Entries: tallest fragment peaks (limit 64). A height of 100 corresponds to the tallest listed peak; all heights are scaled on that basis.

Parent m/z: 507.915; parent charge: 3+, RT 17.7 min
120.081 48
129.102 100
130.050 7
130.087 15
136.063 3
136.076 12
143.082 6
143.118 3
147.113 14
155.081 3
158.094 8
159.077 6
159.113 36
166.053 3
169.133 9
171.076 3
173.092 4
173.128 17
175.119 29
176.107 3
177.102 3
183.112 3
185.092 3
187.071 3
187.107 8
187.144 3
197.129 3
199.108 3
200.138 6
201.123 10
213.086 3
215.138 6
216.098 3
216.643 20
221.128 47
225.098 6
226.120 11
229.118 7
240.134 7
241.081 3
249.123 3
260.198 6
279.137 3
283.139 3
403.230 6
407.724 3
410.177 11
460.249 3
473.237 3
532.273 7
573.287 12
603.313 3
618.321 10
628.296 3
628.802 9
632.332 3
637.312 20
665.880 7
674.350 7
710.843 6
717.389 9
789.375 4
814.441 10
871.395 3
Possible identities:
1. TFQAERDAAEVER (prob. 99%)
Chemical formula: C63H100N20O24 | Backbone bonds with an ion: 10 of 12 | Residues the ladder does not order: A4-E5, V11-E12
Marked peaks: {"y1+": 175.119, "y3+": 403.230, "y4+": 532.273, "y5+": 603.313, "y6+": 674.350, "y7+": 789.375, "y8++": 473.237, "y10++": 573.287, "y11++": 637.312, "y12++": 710.843, "b2+": 249.123, "y1-NH3+": 158.094, "y11-H2O++": 628.296, "y11-NH3++": 628.802, "a2+": 221.128, "imm F": 120.081}

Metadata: Recorded for this sample: organism: Alternaria alternata; material: resting conidia. The digestion used trypsin. MS instrument: Q Exactive.